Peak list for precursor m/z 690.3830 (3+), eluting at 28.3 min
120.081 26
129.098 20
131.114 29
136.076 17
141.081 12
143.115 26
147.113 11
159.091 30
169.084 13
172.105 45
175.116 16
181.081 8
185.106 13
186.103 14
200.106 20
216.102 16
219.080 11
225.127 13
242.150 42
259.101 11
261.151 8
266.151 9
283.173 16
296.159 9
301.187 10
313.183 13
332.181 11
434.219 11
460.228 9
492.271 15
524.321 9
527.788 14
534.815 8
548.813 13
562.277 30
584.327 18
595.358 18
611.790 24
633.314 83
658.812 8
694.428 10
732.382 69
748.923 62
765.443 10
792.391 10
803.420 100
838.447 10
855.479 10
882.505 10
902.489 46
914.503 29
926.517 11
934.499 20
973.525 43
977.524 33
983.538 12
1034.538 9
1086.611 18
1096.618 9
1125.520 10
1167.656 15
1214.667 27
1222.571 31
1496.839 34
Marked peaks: 434.219 [y3 +VC[Carbamidomethyl]R], 562.277 [y4 +Q], 633.314 [y5 +A], 732.382 [y6 +V], 803.420 [y7 +A], 902.489 [y8 +V], 973.525 [y9 +A], 1086.611 [y10 +L], 1214.667 [y12 +GA], 1496.839 [y14 +PK[Carbamidomethyl]], 748.923 [y14++], 914.503 [y17++ +AM[Oxidation]I], 242.150 [b2 +IQ], 460.228 [b4 +AM[Oxidation]], 855.479 [b7 +IPK[Carbamidomethyl]], 983.538 [b9 +GA], 492.271 [b9++], 1096.618 [b10 +L], 548.813 [b10++], 1167.656 [b11 +A], 584.327 [b11++], 882.505 [y17-CH4SO++], 296.159 [b3-NH3], 838.447 [b7-NH3], 219.080 [int. AM[Oxidation]], 524.321 [int. PK[Carbamidomethyl]GAL], 595.358 [int. PK[Carbamidomethyl]GALA]
Possible sequences:
- IQAM[Oxidation]IPK[Carbamidomethyl]GALAVAVAQVC[Carbamidomethyl]R (medium, 70%)
Measured neutral mass: 2068.127 Da

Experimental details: Sample origin: Homo sapiens. Experimental condition: material: amniotic fluid. Protease used: trypsin. Instrument of acquisition: Orbitrap Exploris 480.